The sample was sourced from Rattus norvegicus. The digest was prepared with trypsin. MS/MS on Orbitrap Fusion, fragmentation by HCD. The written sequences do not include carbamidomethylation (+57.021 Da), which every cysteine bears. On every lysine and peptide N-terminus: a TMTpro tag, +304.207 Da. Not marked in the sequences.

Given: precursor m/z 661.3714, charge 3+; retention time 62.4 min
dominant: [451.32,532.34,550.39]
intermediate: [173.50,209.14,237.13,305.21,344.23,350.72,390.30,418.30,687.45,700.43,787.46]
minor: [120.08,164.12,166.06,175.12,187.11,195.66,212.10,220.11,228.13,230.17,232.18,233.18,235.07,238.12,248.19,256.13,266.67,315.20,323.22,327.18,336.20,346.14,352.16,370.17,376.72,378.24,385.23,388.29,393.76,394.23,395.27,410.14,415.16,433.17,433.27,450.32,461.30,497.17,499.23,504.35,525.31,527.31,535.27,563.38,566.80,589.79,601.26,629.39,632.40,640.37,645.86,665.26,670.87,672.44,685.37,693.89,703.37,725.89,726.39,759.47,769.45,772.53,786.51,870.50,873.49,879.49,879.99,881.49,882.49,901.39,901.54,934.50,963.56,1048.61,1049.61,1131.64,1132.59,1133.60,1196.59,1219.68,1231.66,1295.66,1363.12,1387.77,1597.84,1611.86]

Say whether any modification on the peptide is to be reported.
Modified: yes (oxidation on M6).

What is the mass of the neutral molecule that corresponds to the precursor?
1981.092 Da [(m/z − 1.00728) × 3].

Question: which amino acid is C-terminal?
Lysine, i.e. K.

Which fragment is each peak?
120.08 (immonium F); 209.14 (int. VH-CO); 212.10 (int. NP); 235.07 (int. SM[+15.9949]); 237.13 (int. VH); 238.12 (int. PAS-H2O); 256.13 (int. PAS); 305.21 (tag ion); 336.20 (int. VHV); 344.23 (y3++); 352.16 (int. DVH); 370.17 (int. NPAS); 390.30 (a1+); 393.76 (y4++); 410.14 (int. M[+15.9949]FD); 418.30 (b1+); 451.32 (y1+); 497.17 (int. SM[+15.9949]FD); 499.23 (int. FDVH); 504.35 (a2+); 532.34 (b2+); 550.39 (y2+); 629.39 (b3+); 665.26 (int. PASM[+15.9949]FD); 672.44 (a4+); 687.45 (y3+); 693.89 (y10-CH4SO++); 700.43 (b4+); 725.89 (y10++); 726.39 (y10++ isotope); 759.47 (a5+); 769.45 (b5-H2O+); 786.51 (y4+); 787.46 (b5+); 870.50 (b6-CH4SO+); 901.54 (y5+); 934.50 (b6+); 1048.61 (y6+); 1049.61 (y6+ isotope); 1131.64 (y7-CH4SO+); 1132.59 (b8-CH4SO+); 1133.60 (b8-CH4SO+ isotope); 1196.59 (b8+); 1231.66 (b9-CH4SO+); 1295.66 (b9+)

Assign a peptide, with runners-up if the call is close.
INPASM[+15.9949]FDVHVK
Match confidence: 99%

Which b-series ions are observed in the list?
b1, b2, b3, b4, b5, b6, b8 and b9.

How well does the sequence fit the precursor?
The computed m/z is 661.3723; the error is therefore -1.4 ppm.

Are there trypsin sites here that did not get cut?
Count: 0.

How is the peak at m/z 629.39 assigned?
The signal at m/z 629.39 corresponds to b3+, namely the first 3 residues (INP), charge 1+.